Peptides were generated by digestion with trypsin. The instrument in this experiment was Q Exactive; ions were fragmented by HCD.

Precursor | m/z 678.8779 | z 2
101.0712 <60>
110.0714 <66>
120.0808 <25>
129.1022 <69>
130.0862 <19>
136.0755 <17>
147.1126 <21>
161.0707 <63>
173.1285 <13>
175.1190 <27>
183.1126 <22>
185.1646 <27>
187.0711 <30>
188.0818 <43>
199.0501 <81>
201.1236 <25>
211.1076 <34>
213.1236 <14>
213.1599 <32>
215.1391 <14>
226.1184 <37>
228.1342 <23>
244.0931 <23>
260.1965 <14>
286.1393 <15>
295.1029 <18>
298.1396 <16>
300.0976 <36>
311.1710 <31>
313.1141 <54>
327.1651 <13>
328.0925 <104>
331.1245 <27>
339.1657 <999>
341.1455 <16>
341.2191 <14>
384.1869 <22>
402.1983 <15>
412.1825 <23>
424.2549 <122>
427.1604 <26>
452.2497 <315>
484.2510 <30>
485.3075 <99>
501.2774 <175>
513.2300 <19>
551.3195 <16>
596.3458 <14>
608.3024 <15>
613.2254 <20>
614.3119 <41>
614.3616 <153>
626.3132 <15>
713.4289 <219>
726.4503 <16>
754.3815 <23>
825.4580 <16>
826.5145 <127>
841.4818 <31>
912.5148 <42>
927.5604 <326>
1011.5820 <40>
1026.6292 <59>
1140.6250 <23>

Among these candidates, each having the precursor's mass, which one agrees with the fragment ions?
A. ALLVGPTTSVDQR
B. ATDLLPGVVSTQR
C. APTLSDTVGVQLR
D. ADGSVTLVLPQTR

Pick D, ADGSVTLVLPQTR. Per candidate, the matched b and y ions number 1 for A, 1 for B, 1 for C and 10 for D.

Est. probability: 99%
Assignments:
* 101.07 = immonium Q
* 175.12 = y1
* 187.07 = b2
* 244.09 = b3
* 313.11 = b4-H2O
* 327.17 = internal PQT
* 331.12 = b4
* 412.18 = b5-H2O
* 484.25 = y4-NH3
* 501.28 = y4
* 513.23 = b6-H2O
* 596.35 = y5-H2O
* 614.36 = y5
* 626.31 = b7-H2O
* 713.43 = y6
* 826.51 = y7
* 927.56 = y8
* 1026.63 = y9